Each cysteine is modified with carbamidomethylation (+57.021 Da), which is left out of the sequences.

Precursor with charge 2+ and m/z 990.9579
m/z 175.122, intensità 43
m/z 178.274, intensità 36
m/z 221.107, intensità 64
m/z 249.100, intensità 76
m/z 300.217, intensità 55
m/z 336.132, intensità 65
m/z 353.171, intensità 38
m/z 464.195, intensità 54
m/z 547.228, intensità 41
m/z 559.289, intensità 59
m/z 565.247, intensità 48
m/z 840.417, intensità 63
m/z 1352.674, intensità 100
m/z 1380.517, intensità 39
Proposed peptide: no confident match

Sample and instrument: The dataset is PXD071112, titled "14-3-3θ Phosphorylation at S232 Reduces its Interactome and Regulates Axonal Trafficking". The sample material stems from Mus musculus. The sample: material: cerebral cortex; genotype: 14-3-3θ S232A knock-in; sex: female; time: 3 months of age; extract: anti-14-3-3θ immunoprecipitation. Peptides were generated by digestion with trypsin. Acquired on LTQ Orbitrap Velos with HCD.